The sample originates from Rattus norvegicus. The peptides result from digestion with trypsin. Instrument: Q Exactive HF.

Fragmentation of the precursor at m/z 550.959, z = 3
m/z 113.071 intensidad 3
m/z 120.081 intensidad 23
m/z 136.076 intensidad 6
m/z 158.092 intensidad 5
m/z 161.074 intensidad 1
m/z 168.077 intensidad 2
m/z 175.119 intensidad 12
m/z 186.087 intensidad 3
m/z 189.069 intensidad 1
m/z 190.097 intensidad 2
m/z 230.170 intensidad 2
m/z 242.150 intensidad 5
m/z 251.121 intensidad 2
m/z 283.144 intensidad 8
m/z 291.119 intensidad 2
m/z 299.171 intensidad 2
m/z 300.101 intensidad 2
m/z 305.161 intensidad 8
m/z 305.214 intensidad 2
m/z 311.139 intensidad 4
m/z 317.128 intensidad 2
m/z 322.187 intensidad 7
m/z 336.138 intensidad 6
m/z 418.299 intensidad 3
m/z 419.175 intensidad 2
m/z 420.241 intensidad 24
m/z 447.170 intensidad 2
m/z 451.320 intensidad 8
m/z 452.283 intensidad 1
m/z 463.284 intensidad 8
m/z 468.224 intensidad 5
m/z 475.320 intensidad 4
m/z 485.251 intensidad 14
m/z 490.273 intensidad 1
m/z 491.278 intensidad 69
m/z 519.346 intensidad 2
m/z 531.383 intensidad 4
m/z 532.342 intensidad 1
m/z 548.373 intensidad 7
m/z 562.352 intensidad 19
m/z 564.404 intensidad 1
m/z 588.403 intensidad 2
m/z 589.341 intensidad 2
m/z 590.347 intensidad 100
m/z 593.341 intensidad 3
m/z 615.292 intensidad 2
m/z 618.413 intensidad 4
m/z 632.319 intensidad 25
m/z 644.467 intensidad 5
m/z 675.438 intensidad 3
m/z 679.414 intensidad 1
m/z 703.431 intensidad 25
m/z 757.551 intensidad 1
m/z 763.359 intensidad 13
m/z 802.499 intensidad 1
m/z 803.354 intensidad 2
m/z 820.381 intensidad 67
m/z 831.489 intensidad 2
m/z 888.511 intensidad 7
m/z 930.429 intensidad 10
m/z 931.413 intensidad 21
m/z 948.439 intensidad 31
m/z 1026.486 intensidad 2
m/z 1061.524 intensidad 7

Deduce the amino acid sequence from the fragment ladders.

The neutral mass calculated from the precursor m/z 550.959 and charge 3+ is 1649.855 Da.

y series, C-terminal residue first, counted from water plus a proton (19.018):
y1 175.119: +156.101 = R
y2 322.187: +147.068 = F
y3 485.251: +163.064 = Y
y4 632.319: +147.068 = F
y5 763.359: +131.040 = M
y6 820.381: +57.022 = G
y7 948.439: +128.058 = Q
y8 1061.524: +113.085 = L/I
Intact peptide (MH+) less the final y ion: 589.34 = a mass that would fit E + R, or V + W, after taking off the terminal +304.21

b series, read from the N-terminus, starting from a proton (1.007):
b1 420.241: +419.234 = D with the terminal +304.21
b2 491.278: +71.037 = A
b3 590.347: +99.069 = V
b4 703.431: +113.084 = L/I
b5 831.489: +128.058 = Q
b6 888.511: +57.022 = G

Sequence matched: [+304.2071]-DAVLQGMFYFR (theoretical mass 1649.856 Da). The masses do not tell L from I, so that choice is not read from the ladders.

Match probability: 99%
Identified fragments:
- 175.119: y1+
- 322.187: y2+
- 485.251: y3+
- 632.319: y4+
- 763.359: y5+
- 820.381: y6+
- 948.439: y7+
- 1061.524: y8+
- 420.241: b1+
- 491.278: b2+
- 590.347: b3+
- 703.431: b4+
- 831.489: b5+
- 888.511: b6+
- 158.092: y1-NH3+
- 305.161: y2-NH3+
- 468.224: y3-NH3+
- 615.292: y4-NH3+
- 803.354: y6-NH3+
- 931.413: y7-NH3+
- 463.284: a2+
- 562.352: a3+
- 675.438: a4+
- 161.074: int(GM-CO)
- 186.087: int(QG)
- 189.069: int(GM)
- 242.150: int(LQ)
- 283.144: int(FY-CO)
- 299.171: int(LQG)
- 311.139: int(FY)
- 317.128: int(QGM)
- 336.138: int(GMF)
- 120.081: imm(F)
- 136.076: imm(Y)
- 305.214: whole tag